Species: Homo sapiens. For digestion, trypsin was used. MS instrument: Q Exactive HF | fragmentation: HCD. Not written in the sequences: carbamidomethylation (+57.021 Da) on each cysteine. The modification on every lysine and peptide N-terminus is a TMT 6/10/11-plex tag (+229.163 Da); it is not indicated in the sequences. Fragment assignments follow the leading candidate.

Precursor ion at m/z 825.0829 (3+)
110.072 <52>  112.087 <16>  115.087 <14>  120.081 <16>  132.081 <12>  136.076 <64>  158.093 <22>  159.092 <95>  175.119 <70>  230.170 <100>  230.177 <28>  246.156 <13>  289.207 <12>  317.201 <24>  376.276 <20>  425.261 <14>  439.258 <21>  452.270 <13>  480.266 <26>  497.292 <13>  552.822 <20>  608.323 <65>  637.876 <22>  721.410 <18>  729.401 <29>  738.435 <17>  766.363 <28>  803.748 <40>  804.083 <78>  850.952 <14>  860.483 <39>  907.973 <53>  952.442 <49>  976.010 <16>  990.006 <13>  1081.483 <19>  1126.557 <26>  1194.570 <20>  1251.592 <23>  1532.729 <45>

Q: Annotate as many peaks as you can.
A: 175.12 -> y1 | 246.16 -> y2 | 766.36 -> y6 | 952.44 -> y7 | 1081.48 -> y8 | 1194.57 -> y9 | 317.20 -> b1 | 480.27 -> b2 | 608.32 -> b3 | 721.41 -> b4 | 439.26 -> b5++ | 158.09 -> y1-NH3 | 1532.73 -> y13-CH4SO | 860.48 -> b5-NH3 | 289.21 -> a1 | 452.27 -> a2 | 803.75 -> precursor-CH4SO+++ | 112.09 -> immonium R-NH3 | 136.08 -> immonium Y | 159.09 -> immonium W | 230.17 -> intact tag | 804.08 -> precursor-CH4SO+++ isotope

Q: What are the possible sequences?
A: SYQLRPGTM[+15.9949]IEWGNYWAR (confidence 99%)

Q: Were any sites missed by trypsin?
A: No missed sites.